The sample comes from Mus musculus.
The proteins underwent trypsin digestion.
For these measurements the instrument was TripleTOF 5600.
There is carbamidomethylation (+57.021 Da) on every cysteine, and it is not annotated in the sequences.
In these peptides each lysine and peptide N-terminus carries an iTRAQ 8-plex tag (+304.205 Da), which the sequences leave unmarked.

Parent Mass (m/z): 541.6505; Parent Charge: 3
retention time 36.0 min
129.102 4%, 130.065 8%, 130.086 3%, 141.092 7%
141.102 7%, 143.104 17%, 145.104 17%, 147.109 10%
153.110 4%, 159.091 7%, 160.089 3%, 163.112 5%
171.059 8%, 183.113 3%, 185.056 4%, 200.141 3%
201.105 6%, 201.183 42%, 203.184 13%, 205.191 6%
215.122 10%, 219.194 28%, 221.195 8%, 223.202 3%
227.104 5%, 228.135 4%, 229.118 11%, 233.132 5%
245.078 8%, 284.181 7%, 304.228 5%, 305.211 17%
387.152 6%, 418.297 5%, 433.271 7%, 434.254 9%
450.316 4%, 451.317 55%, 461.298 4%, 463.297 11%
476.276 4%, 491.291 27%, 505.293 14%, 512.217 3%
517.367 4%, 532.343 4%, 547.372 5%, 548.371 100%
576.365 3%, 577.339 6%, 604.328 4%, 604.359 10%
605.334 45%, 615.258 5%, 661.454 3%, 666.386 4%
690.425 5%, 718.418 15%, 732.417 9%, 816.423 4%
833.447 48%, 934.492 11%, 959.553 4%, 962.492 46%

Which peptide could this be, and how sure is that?
  WNLDELPK (confidence 99%)

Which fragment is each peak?
- 159.091: Imm-W
- 200.141: internal-NL-CO
- 228.135: internal-NL
- 229.118: internal-LD
- 245.078: internal-DE
- 305.211: cleaved tag
- 451.317: y1
- 463.297: a1
- 491.291: b1
- 548.371: y2
- 577.339: a2
- 605.334: b2
- 661.454: y3
- 690.425: a3
- 718.418: b3
- 816.423: b4-NH3
- 833.447: b4
- 934.492: a5
- 962.492: b5

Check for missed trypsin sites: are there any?
Zero missed sites.